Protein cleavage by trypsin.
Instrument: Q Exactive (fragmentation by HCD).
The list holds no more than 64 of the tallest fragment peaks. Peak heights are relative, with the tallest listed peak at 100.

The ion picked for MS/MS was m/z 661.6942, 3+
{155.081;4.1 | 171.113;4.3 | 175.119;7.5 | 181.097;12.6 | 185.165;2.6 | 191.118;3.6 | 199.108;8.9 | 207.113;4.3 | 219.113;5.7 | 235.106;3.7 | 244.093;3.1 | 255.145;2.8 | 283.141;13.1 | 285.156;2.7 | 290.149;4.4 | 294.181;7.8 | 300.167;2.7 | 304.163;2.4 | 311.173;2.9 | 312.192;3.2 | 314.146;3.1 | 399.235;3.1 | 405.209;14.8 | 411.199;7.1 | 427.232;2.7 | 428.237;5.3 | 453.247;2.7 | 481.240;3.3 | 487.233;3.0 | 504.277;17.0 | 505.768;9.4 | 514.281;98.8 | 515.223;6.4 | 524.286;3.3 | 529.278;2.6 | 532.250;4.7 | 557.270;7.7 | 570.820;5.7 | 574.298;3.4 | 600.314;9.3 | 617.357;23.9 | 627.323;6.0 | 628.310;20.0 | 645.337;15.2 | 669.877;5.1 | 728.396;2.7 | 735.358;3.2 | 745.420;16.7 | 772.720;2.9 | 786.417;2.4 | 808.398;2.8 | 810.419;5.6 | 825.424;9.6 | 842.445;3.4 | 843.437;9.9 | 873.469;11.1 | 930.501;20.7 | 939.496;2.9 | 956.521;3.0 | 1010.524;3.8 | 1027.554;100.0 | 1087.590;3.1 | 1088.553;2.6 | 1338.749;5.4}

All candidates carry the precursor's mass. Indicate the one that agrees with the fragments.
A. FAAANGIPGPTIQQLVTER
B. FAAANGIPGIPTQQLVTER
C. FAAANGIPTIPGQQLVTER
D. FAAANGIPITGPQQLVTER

Answer: C

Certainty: 0.99
Labelled peaks: {"155.081": "internal PG", "171.113": "internal GI", "175.119": "y1+", "181.097": "internal PT-H2O", "191.118": "a2+", "199.108": "internal PT", "219.113": "b2+", "283.141": "internal PGQ", "285.156": "internal NGI", "290.149": "b3+", "294.181": "internal IPT-H2O", "304.163": "y2+", "312.192": "internal IPT", "314.146": "internal GQQ", "405.209": "y3+", "411.199": "internal PGQQ", "427.232": "internal GQQL", "428.237": "y7-H2O++", "504.277": "y4+", "505.768": "y9-NH3++", "514.281": "y9++", "515.223": "b6-NH3+", "524.286": "internal PGQQL", "532.250": "b6+", "570.820": "y10++", "617.357": "y5+", "627.323": "b7-H2O+", "628.310": "b7-NH3+", "645.337": "b7+", "669.877": "y12++", "728.396": "y6-NH3+", "745.420": "y6+", "825.424": "b9-H2O+", "843.437": "b9+", "930.501": "y8+", "939.496": "b10-NH3+", "956.521": "b10+", "1010.524": "y9-NH3+", "1027.554": "y9+", "1338.749": "y12+"}